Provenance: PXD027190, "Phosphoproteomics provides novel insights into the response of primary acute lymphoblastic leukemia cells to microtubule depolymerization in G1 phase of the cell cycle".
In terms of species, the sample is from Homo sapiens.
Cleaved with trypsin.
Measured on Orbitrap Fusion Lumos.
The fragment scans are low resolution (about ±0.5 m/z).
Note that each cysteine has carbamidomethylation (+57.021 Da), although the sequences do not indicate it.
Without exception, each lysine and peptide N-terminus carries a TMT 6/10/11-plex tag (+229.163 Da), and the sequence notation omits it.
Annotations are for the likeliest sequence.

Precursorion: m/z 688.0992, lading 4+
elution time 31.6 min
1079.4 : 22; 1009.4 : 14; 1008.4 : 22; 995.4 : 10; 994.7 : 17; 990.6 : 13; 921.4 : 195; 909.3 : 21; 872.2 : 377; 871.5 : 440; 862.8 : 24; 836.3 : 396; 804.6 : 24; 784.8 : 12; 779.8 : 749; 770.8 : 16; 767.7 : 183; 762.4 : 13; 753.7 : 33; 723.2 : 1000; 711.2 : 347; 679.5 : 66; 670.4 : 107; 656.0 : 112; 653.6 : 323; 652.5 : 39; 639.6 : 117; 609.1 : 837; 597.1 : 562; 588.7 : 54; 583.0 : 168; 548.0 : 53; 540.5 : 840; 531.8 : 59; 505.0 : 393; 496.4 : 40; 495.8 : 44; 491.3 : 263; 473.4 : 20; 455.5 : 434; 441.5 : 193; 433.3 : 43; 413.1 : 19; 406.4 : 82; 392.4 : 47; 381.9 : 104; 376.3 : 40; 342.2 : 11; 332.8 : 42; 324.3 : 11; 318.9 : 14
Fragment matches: 723.2 [y10 2+]; 540.5 [b7 2+]; 609.1 [y8 2+]; 779.8 [y11 2+]; 597.1 [b8 2+]; 871.5 [y13 2+]; 455.5 [b5 2+]; 836.3 [y12 2+]; 505.0 [b6 2+]; 711.2 [b10 2+]; 653.6 [b9 2+]; 491.3 [b7-H3PO4 2+]; 921.4 [y14 2+]; 767.7 [b11 2+]; 381.9 [b4 2+]; 406.4 [b5-H3PO4 2+]; 548.0 [b8-H3PO4 2+]; 332.8 [b4-H3PO4 2+]; 376.3 [y1]; 804.6 [y4]; 1008.4 [b6]; 1079.4 [b7]; 909.3 [b5]; 1009.4 [b6 M+1]
Peptide: S[Phospho]HNNFVAILDLPEGEHQYK (0.99)
Mods: phosphorylation on S1
Precursor error: -0.0 ppm
Share of listed intensity explained: 81%
From protein: 5'-AMP-activated protein kinase subunit beta-1 (PRKAB1, Q9Y478)
Protein's organism: Homo sapiens
Observed mass: 2748.368 Da